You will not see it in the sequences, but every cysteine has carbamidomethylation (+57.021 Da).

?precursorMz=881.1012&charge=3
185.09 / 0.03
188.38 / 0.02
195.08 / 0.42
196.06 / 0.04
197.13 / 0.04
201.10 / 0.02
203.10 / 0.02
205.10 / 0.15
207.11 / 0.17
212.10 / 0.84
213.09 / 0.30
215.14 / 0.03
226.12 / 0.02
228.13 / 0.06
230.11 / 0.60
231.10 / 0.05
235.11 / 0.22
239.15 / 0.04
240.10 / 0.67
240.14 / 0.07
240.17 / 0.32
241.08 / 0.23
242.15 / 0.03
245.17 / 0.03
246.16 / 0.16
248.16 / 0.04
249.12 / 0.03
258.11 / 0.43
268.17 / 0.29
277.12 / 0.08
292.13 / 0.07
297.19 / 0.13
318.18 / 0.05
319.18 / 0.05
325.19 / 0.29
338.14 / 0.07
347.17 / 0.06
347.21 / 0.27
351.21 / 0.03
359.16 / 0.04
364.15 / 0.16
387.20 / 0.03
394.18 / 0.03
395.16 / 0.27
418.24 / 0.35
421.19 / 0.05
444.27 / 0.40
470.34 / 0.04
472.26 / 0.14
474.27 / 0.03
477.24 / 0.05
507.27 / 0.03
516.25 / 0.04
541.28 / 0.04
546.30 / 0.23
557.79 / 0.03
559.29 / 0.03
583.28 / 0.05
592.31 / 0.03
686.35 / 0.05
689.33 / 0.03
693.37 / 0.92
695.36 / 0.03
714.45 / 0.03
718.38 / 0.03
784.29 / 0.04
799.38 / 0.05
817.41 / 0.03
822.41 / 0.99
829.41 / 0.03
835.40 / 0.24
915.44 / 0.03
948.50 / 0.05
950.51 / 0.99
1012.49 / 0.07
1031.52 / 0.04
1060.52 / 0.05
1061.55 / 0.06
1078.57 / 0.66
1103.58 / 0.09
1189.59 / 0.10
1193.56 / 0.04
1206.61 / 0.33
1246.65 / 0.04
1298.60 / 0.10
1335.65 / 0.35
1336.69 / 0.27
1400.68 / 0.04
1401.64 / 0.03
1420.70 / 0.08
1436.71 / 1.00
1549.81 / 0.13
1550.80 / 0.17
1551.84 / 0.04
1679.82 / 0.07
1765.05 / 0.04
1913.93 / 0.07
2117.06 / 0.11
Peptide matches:
#1 QEPGLGFSFELTEQQKEFQATAR 99%
Mods: none; Molecular formula: C117H177N31O39; Monoisotopic mass: 2640.2820 Da; Precursor mass error: -0.1 ppm; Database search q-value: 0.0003; From protein: Medium-chain specific acyl-CoA dehydrogenase, mitochondrial (Acadm, P45952); Residues: 31-53; Species: Mus musculus
Fragment assignments: 197.13 (internal-LT-H2O); 205.10 (internal-GF); 207.11 (internal-FS-CO); 215.14 (internal-LT); 228.13 (internal-GLG); 230.11 (a2); 235.11 (internal-FS); 240.10 (b2-H2O); 241.08 (b2-NH3); 246.16 (y2); 249.12 (internal-FE-CO); 258.11 (b2); 268.17 (internal-PGL); 277.12 (internal-FE); 292.13 (internal-GFS); 318.18 (internal-LGF); 325.19 (internal-PGLG); 338.14 (b3-NH3); 347.17 (internal-FQA); 347.21 (y3); 364.15 (internal-SFE); 394.18 (b4-H2O); 395.16 (b4-NH3); 418.24 (y4); 472.26 (internal-PGLGF); 477.24 (internal-SFEL); 546.30 (y5); 559.29 (internal-PGLGFS); 693.37 (y6); 799.38 (b8-NH3); 822.41 (y7); 950.51 (y8); 1061.55 (y9-NH3); 1078.57 (y9); 1189.59 (y10-NH3); 1206.61 (y10); 1335.65 (y11); 1436.71 (y12); 1549.81 (y13); 2117.06 (y18)

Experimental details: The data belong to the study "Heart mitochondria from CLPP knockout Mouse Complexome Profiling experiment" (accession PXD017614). Origin (species): Mus musculus. Sample conditions: material: heart mitochondria; extract: digitonin, BN-PAGE gel slices. Digestion protease: trypsin. What were the spectra measured on? Q Exactive. Fragment m/z values are singly charged equivalents where a charge could be assigned, and as recorded otherwise.